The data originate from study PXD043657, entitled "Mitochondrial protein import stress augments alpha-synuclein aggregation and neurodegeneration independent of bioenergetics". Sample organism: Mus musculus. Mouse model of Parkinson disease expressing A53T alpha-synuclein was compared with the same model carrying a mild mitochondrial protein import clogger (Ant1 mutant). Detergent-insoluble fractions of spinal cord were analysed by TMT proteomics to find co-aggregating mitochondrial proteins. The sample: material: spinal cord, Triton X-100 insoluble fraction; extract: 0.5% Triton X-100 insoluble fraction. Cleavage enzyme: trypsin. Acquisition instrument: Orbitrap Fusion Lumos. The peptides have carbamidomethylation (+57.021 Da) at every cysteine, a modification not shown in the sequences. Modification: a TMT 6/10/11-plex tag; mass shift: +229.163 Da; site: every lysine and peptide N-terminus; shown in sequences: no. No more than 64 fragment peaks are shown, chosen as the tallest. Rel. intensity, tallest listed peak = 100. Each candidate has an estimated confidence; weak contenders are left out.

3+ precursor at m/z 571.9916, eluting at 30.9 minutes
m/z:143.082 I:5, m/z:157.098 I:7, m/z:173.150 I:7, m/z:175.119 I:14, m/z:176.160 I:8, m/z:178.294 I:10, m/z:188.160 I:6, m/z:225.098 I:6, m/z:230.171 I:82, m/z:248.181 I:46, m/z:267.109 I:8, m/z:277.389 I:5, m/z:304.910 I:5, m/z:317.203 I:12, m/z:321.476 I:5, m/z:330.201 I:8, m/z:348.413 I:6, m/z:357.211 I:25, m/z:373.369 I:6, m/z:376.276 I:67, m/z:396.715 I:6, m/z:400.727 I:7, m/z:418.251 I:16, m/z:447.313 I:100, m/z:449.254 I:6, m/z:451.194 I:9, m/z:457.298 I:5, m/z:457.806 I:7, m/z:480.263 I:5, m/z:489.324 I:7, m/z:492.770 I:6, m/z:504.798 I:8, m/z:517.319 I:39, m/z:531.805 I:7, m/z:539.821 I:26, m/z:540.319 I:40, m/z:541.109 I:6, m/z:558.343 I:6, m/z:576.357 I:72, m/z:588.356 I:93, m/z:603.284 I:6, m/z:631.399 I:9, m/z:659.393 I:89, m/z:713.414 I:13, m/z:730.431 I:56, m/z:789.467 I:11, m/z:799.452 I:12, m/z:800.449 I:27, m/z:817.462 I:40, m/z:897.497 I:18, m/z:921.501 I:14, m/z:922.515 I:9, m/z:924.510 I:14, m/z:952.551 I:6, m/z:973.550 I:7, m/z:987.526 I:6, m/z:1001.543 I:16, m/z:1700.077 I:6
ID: STVAAASPSHEAK (very strong, 99%)
PTMs: only the fixed ones
Precursor error: +3.9 ppm
Explained intensity: 74%
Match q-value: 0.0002
Measured neutral mass: 1712.953 Da
Termini: one end was not made by the enzyme
Marked peaks:
- 376.28: y1+
- 447.31: y2+
- 576.36: y3+
- 713.41: y4+
- 357.21: y4++
- 800.45: y5+
- 400.73: y5++
- 897.50: y6+
- 449.25: y6++
- 492.77: y7++
- 317.20: b1+
- 418.25: b2+
- 517.32: b3+
- 588.36: b4+
- 659.39: b5+
- 730.43: b6+
- 817.46: b7+
- 1001.54: b9+
- 558.34: y3-H2O+
- 799.45: b7-H2O+
- 489.32: a3+
- 631.40: a5+
- 789.47: a7+
- 973.55: a9+
- 143.08: AA internal
- 225.10: SH internal
- 267.11: HE internal
- 451.19: PSHE internal
- 230.17: tag ion